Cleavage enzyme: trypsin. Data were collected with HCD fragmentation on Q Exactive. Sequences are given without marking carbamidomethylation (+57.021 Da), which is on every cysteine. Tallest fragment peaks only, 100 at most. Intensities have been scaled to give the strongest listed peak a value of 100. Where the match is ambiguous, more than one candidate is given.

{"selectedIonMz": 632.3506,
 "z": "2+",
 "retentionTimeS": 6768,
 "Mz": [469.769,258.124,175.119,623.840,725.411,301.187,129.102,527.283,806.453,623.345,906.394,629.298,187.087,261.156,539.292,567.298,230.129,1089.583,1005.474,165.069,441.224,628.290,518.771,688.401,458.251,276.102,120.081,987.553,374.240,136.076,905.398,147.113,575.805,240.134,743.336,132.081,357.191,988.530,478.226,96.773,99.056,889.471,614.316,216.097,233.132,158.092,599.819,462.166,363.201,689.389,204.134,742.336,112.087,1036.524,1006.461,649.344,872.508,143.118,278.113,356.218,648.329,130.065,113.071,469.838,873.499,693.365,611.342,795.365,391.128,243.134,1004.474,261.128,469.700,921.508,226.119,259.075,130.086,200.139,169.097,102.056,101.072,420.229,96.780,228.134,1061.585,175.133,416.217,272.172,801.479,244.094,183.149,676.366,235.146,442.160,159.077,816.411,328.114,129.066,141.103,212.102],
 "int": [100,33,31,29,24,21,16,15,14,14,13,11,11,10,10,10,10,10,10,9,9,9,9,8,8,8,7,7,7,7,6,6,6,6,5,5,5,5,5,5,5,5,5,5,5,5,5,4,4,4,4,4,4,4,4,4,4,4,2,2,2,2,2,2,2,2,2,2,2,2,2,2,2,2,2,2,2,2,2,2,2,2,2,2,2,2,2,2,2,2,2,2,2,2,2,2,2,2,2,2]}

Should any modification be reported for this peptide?
No, nothing to report.

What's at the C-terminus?
Arginine, i.e. R.

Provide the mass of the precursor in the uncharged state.
Take the m/z, subtract 1.00728, multiply what remains by 2, and you get 1262.687 Da.

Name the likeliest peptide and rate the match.
LPDGRPAVPWR
Estimated confidence: 0.98

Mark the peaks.
112.09 [Imm-R-NH3], 141.10 [int PA-CO], 158.09 [y1-NH3], 169.10 [int PA], 175.12 [y1], 183.15 [a2], 441.22 [y3-NH3], 458.25 [y3], 469.77 [y8²⁺], 518.77 [y9-NH3²⁺], 527.28 [y9²⁺], 539.29 [b5], 567.30 [y10-NH3²⁺], 575.81 [y10²⁺], 623.35 [parent-H2O²⁺], 623.84 [parent-NH3²⁺], 725.41 [y6], 806.45 [b8], 921.51 [y8-NH3], 1036.52 [y9-NH3], 1061.59 [a10], 1089.58 [b10]

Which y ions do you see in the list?
y1, y3, y6, y8, y9 and y10.